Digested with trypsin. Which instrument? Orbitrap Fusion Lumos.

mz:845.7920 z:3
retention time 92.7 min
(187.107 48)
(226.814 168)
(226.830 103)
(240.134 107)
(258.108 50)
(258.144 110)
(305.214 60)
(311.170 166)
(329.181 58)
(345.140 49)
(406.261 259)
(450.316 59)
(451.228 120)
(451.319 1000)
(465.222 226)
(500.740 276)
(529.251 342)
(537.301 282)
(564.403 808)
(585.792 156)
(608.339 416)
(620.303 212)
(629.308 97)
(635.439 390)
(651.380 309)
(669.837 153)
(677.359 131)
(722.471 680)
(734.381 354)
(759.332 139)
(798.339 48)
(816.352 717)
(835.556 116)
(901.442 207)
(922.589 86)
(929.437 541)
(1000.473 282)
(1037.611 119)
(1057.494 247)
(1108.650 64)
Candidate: [+304.2071]-TMAC[+47.9847]GIAGLSVAADSLSAIK[+304.2071] [fairly confident, 90%]
Monoisotopic mass: 2534.3581 Da | Precursor error: -1.6 ppm | Explained intensity: 71% | Backbone bonds with an ion: 16 of 19 | Measured neutral mass: 2534.354 Da | Order not shown by the fragments: L9-A12
Assigned peaks: 451.32 (y1), 564.40 (y2), 635.44 (y3), 722.47 (y4), 835.56 (y5), 922.59 (y6), 1037.61 (y7), 1108.65 (y8), 406.26 (b1), 537.30 (b2), 608.34 (b3), 759.33 (b4), 816.35 (b5), 929.44 (b6), 1000.47 (b7), 1057.49 (b8), 798.34 (b5-H2O), 901.44 (a6), 187.11 (SV internal), 240.13 (GLS-H2O internal), 258.11 (AAD internal), 258.14 (GLS internal), 329.18 (AGLS internal), 345.14 (AADS internal), 305.21 (whole tag)